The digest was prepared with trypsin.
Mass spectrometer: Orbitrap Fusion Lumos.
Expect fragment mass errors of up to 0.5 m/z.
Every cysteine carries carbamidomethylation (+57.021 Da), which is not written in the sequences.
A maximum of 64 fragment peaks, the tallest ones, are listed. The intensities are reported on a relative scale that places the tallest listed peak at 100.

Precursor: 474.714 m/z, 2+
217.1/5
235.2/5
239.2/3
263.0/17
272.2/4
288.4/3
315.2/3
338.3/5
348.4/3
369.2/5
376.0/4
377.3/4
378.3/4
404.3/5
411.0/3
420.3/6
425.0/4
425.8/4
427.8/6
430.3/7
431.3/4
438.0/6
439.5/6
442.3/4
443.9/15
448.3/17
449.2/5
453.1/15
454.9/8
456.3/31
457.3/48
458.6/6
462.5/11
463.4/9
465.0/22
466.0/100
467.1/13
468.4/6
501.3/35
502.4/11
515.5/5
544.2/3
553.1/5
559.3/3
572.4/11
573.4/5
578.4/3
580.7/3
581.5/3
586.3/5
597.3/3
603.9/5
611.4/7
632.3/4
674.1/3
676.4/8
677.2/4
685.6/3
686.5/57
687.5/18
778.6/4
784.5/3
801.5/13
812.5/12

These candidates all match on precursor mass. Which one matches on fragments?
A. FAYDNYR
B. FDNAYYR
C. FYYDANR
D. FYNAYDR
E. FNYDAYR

It is B, FDNAYYR. Number of matched b and y ions: 3 for A, 9 for B, 1 for C, 4 for D and 6 for E.

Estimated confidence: 0.98
Annotated peaks:
338.3  y2
501.3  y3
572.4  y4
686.5  y5
801.5  y6
263.0  b2
377.3  b3
448.3  b4
611.4  b5
784.5  y6-NH3
430.3  b4-H2O
235.2  a2
466.0  prec-H2O++
449.2  b4 13C
502.4  y3 13C
573.4  y4 13C
687.5  y5 13C